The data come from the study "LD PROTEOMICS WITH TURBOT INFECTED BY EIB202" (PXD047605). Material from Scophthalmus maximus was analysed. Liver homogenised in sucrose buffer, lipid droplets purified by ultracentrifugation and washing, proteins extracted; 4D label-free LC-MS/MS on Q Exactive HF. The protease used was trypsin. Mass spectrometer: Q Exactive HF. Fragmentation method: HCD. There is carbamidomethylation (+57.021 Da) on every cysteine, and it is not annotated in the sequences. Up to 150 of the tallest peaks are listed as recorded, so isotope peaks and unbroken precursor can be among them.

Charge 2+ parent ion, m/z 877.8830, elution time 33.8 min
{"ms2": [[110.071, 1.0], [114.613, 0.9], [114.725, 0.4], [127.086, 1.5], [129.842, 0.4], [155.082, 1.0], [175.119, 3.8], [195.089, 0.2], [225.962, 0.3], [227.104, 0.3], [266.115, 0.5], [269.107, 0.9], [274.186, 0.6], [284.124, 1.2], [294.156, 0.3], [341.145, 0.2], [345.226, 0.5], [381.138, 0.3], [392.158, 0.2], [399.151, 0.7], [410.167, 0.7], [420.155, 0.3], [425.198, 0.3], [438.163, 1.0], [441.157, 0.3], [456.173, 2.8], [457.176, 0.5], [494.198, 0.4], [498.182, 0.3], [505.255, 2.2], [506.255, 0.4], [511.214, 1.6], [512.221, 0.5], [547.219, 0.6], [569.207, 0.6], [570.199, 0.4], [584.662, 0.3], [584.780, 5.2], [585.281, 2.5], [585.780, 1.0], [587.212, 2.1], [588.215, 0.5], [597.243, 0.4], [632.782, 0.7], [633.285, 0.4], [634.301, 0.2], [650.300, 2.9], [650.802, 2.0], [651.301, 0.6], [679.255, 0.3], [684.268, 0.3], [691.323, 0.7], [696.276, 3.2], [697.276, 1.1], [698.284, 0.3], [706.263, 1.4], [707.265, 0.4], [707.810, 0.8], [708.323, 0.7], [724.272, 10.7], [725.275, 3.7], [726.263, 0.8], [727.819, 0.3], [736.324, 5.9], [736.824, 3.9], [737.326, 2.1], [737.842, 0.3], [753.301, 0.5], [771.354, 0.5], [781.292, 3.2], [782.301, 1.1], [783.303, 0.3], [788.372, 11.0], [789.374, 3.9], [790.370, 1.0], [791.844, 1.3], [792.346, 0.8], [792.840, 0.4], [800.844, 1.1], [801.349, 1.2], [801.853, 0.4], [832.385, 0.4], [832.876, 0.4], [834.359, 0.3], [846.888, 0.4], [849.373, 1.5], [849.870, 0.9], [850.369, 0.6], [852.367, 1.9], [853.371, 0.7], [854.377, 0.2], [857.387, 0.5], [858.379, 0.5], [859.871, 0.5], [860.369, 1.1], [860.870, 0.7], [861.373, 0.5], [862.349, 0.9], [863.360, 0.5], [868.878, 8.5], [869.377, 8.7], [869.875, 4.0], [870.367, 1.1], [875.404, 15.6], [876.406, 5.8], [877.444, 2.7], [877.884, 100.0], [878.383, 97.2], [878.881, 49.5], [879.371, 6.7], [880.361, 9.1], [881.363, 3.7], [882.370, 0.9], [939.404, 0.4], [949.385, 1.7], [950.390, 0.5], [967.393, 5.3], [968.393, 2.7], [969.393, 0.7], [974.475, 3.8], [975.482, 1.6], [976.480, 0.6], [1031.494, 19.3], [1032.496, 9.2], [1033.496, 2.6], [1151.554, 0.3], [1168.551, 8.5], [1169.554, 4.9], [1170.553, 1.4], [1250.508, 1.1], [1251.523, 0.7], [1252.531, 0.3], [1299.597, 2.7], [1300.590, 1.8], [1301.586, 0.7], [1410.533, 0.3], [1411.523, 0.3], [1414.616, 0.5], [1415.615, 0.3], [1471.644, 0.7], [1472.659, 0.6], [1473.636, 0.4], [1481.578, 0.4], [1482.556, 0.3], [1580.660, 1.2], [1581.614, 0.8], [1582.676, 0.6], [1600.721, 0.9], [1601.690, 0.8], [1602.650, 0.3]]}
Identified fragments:
877.88: parent^2
878.38: parent^2+i
878.88: parent^2+2i
1031.49: y(10)
875.40: y(8)
788.37: y(7)
724.27: b(7)
1032.50: y(10)+i
880.36: b(9)
869.38: parent-18^2+i
1168.55: y(11)
868.88: parent-18^2
736.32: y(14)^2
876.41: y(8)+i
967.39: b(10)
584.78: y(11)^2
1169.55: y(11)+i
869.88: parent-18^2+2i
789.37: y(7)+i
736.82: y(14)^2+i
974.48: y(9)
175.12: y(1)
881.36: b(9)+i
725.28: b(7)+i
696.28: a(7)
781.29: b(8)
650.30: y(12)^2
456.17: b(5)
968.39: b(10)+i
1299.60: y(12)
1033.50: y(10)+2i
585.28: y(11)^2+i
505.26: y(4)
587.21: b(6)
737.33: y(14)^2+2i
650.80: y(12)^2+i
852.37: a(9)
1300.59: y(12)+i
949.39: b(10)-18
975.48: y(9)+i
127.09: a(2)
849.37: y(16)^2
1170.55: y(11)+2i
706.26: b(7)-18
791.84: y(15)-18^2
1580.66: b(16)
284.12: b(3)
801.35: y(15)^2+i
800.84: y(15)^2
782.30: b(8)+i
697.28: a(7)+i
1250.51: b(13)
155.08: b(2)
438.16: b(5)-18
585.78: y(11)^2+2i
790.37: y(7)+2i
110.07: imm(H)
269.11: MH internal
882.37: b(9)+2i
862.35: b(9)-18
849.87: y(16)^2+i
707.81: y(13)^2
792.35: y(15)-18^2+i
1301.59: y(12)+2i
399.15: PEGD internal
853.37: a(9)+i
1471.64: y(14)
969.39: b(10)+2i
691.32: y(6)
651.30: y(12)^2+2i
850.37: y(16)^2+2i
1472.66: y(14)+i
976.48: y(9)+2i
1582.68: y(15)-18
274.19: y(2)
569.21: b(6)-18
950.39: b(10)-18+i
345.23: y(3)
266.12: b(3)-18
457.18: b(5)+i
857.39: y(8)-18
1414.62: y(13)
588.22: b(6)+i
858.38: y(8)-17
753.30: a(8)
506.26: y(4)+i
1481.58: b(15)
801.85: y(15)^2+2i
707.27: b(7)-18+i
939.40: a(10)
698.28: a(7)+2i
441.16: GDMH internal
425.20: MHGV internal
783.30: b(8)+2i
1410.53: b(14)
227.10: PE internal
294.16: HGV internal
1415.62: y(13)+i
195.09: HG internal
341.15: b(4)
854.38: a(9)+2i
634.30: y(5)
Assignment: GPEGDMHGVSPGECAVR, probability 99%
Modifications: only the fixed ones
Error: +0.1 ppm
Bonds covered: 16 of 16
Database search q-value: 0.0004
Observed mass: 1753.751 Da
Residues the ladder does not order: none